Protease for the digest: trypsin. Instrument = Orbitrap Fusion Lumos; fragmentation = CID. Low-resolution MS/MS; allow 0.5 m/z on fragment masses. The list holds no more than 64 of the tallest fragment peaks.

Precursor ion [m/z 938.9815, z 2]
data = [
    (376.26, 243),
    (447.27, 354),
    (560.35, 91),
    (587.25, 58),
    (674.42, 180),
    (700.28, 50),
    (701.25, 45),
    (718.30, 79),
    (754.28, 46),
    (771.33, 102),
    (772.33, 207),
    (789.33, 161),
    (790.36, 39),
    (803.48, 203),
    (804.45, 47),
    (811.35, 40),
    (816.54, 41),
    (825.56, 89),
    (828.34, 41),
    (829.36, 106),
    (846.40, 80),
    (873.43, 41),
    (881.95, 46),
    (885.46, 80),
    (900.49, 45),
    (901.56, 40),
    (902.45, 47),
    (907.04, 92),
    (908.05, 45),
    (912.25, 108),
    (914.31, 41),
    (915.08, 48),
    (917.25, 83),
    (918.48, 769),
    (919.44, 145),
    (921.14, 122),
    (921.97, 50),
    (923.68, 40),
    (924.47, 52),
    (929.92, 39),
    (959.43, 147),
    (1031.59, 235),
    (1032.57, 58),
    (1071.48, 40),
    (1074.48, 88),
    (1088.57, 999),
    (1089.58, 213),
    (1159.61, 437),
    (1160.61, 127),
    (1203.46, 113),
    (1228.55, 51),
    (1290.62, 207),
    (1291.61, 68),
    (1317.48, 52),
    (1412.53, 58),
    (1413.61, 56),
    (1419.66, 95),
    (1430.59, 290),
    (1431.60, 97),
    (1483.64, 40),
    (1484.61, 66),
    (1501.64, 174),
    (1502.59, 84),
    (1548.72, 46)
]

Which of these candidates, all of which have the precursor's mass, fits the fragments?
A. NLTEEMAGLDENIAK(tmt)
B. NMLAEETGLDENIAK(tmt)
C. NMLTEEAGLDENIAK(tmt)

Select A (NLTEEMAGLDENIAK(tmt)). How many b and y ions match? 24 for A, 18 for B and 20 for C.

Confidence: firm
Fragment assignments: y1 = 376.26 | y2 = 447.27 | y3 = 560.35 | b5 = 587.25 | y4 = 674.42 | b6-H2O = 700.28 | b6 = 718.30 | b7-H2O = 771.33 | b7-NH3 = 772.33 | b7 = 789.33 | b7 M+1 = 790.36 | y5 = 803.48 | y5 M+1 = 804.45 | y13 2+ = 825.56 | b8-H2O = 828.34 | b8-NH3 = 829.36 | b8 = 846.40 | y14 2+ = 881.95 | y6-H2O = 900.49 | y6 = 918.48 | y6 M+1 = 919.44 | precursor-H2O 2+ = 929.92 | b9 = 959.43 | y7 = 1031.59 | y7 M+1 = 1032.57 | y8-NH3 = 1071.48 | b10 = 1074.48 | y8 = 1088.57 | y8 M+1 = 1089.58 | y9 = 1159.61 | y9 M+1 = 1160.61 | b11 = 1203.46 | y10 = 1290.62 | y10 M+1 = 1291.61 | b12 = 1317.48 | b13-H2O = 1412.53 | y11 = 1419.66 | b13 = 1430.59 | b13 M+1 = 1431.60 | b14-H2O = 1483.64 | b14-NH3 = 1484.61 | b14 = 1501.64 | b14 M+1 = 1502.59 | y12 = 1548.72